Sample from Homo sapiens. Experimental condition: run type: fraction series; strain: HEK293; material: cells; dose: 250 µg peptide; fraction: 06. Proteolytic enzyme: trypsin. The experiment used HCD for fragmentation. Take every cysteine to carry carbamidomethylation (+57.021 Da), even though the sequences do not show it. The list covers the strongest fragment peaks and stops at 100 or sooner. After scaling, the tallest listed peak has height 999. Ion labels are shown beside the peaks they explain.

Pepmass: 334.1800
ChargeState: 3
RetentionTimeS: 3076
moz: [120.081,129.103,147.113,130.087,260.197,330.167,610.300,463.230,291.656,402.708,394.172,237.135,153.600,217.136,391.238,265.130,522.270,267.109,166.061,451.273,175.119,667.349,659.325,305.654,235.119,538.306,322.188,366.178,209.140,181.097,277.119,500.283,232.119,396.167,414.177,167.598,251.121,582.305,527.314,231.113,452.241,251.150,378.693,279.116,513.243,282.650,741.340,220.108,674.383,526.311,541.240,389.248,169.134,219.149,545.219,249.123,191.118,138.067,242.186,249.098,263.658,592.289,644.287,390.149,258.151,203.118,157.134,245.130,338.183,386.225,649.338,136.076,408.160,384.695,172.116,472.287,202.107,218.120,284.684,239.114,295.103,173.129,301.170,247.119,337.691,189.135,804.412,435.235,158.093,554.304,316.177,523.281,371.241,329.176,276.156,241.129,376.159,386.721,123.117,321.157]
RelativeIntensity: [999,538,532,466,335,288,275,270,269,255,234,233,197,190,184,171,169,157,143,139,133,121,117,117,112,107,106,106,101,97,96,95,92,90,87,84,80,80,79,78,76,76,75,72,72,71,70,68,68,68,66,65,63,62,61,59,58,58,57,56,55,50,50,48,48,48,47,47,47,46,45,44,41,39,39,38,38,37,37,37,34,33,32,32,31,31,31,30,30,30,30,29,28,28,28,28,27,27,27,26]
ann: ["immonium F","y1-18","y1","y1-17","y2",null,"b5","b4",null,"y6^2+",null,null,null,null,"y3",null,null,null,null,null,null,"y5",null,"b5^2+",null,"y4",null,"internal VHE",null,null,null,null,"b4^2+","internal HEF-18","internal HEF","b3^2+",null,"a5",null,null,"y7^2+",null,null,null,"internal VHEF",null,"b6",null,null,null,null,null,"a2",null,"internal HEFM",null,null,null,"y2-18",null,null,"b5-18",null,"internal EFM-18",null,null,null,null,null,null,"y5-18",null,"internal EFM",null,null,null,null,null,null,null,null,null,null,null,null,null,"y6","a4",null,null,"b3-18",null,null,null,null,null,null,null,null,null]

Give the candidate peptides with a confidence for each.
PVHEFMLK (0.99)